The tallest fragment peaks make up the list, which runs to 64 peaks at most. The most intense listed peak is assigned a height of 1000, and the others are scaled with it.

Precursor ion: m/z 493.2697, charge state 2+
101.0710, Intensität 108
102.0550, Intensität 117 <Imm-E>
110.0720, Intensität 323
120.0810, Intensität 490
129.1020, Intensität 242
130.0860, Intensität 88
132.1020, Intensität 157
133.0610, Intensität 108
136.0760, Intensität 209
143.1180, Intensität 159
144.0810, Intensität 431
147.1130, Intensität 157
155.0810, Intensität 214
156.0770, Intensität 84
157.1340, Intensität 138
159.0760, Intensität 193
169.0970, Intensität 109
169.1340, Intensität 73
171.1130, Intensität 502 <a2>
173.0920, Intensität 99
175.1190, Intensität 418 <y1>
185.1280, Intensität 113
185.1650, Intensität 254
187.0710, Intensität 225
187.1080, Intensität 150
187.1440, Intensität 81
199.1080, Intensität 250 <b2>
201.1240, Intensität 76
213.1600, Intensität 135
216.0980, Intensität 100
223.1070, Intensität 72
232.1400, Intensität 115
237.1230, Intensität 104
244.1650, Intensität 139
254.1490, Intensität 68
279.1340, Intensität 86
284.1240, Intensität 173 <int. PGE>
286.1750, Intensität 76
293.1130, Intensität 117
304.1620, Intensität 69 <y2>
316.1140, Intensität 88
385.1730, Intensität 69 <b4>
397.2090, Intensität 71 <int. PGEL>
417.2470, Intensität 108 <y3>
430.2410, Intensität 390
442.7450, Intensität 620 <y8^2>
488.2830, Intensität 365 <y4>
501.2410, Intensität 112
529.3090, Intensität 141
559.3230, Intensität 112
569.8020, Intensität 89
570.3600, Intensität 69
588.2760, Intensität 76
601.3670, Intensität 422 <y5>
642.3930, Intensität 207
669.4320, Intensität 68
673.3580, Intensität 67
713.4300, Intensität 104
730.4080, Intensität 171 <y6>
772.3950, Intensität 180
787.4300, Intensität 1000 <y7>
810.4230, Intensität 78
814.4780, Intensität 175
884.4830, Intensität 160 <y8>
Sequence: TPGELAIER
Match confidence: 99%
Alternatives: none found
Calculated mass: 984.5240 Da; Matched intensity: 38%; From protein: ATP-dependent zinc metalloprotease FtsH (ftsH, P9WQN3); Residues: 630-638; Residues the ladder does not order: none
Another precursor seems to contribute: VATALVPGTR (2+), giving y4 430.2410, y5 529.3090, y6 642.3930, y7 713.4300, y8 814.4780

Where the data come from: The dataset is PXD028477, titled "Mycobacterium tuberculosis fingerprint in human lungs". The study's record names Homo sapiens and Mycobacterium tuberculosis H37Rv. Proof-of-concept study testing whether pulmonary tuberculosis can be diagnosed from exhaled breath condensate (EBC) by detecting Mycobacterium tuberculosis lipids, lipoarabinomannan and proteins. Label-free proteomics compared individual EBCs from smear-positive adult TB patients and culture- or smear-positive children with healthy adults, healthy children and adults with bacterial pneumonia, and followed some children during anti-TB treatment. Sample details: material: exhaled breath condensate; extract: total protein, trypsin digest. Proteolytic enzyme: trypsin. Source instrument: Q Exactive HF-X.